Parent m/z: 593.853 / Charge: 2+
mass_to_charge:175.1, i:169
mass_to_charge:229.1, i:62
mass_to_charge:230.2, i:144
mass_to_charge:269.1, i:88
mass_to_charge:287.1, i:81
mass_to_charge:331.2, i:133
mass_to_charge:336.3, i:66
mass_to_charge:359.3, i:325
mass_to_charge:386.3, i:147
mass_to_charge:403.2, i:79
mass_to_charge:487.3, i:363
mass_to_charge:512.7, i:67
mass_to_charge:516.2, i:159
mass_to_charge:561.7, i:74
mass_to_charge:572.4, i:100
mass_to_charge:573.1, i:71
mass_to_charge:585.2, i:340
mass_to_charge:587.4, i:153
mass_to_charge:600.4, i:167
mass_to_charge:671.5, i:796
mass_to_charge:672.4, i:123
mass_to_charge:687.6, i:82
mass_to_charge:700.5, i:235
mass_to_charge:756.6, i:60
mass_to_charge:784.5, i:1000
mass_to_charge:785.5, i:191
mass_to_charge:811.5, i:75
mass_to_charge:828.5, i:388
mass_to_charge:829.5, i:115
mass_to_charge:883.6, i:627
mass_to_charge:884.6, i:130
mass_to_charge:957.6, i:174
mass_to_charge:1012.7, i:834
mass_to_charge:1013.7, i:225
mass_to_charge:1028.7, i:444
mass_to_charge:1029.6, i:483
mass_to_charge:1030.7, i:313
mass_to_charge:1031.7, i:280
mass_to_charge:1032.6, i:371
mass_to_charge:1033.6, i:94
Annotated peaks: 175.1: y1 +R | 403.2: y3 +VE | 587.4: y5 +AI | 700.5: y6 +L | 828.5: y7 +Q | 359.3: b1 +[TMT6plex]-E | 487.3: b2 +Q | 600.4: b3 +L | 671.5: b4 +A | 784.5: b5 +I | 883.6: b6 +V | 1012.7: b7 +E | 287.1: y2-NH3 | 386.3: y3-NH3 | 811.5: y7-NH3 | 331.2: a1 | 572.4: a3 | 756.6: a5 | 585.2: precursor-H2O²⁺ | 672.4: b4 M+1 | 785.5: b5 M+1 | 829.5: y7 M+1 | 884.6: b6 M+1 | 1013.7: b7 M+1
Call: [TMT6plex]-EQLAIVER - secure, 99%
PTMs: a TMT 6/10/11-plex tag on the N-terminus | Molecular formula: C49[13C]4H92N13[15N]O16 | Explained intensity: 70% | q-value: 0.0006 | Observed mass: 1185.691 Da

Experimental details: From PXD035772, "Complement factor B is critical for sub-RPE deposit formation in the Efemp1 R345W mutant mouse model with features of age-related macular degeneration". The sample originates from Mus musculus. Proteins were cut into peptides with trypsin. The measurements used Orbitrap Fusion Lumos as the mass spectrometer and CID for fragmentation. Fragment m/z values are accurate only to about 0.5.